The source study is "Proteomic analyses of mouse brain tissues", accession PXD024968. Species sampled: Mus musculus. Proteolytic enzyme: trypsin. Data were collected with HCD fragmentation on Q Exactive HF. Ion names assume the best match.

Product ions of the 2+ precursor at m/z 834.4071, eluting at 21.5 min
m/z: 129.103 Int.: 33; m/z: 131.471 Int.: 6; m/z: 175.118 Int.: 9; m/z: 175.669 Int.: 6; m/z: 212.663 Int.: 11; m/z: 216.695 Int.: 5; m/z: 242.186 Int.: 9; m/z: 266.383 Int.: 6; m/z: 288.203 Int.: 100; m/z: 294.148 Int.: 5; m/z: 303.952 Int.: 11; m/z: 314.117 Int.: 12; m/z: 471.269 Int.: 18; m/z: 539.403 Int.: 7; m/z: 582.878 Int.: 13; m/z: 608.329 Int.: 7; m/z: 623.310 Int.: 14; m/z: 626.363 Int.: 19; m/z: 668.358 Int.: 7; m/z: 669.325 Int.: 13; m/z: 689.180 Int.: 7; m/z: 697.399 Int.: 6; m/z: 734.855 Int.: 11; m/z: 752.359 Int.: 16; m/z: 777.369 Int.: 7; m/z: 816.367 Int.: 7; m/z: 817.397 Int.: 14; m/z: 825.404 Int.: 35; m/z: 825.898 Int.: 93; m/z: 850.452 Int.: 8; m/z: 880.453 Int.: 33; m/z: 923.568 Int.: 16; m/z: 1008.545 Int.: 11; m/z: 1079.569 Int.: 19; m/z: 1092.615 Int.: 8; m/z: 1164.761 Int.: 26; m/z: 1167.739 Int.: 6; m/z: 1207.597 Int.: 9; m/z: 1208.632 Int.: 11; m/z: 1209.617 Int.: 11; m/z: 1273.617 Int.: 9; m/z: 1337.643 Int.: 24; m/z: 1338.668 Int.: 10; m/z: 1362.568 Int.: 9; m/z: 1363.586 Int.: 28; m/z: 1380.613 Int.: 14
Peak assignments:
175.118 → y1
288.203 → y2
314.117 → b3-NH3
623.310 → y5
734.855 → y12 2+
752.359 → y6
825.404 → precursor-H2O 2+
825.898 → precursor-NH3 2+
880.453 → y7
1008.545 → y8
1079.569 → y9
1208.632 → y10
1337.643 → y11
1363.586 → b12-NH3
1380.613 → b12
Top candidate: QAMEEAKKEGYDLR (confident)
Modifications: none; Elemental formula: C70H114N20O25S; Calculated mass: 1666.7985 Da; Precursor error: +0.7 ppm; Intensity explained: 57%; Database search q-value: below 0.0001; Measured neutral mass: 1666.800 Da; Residues the ladder does not order: Q1-A2, G10-D12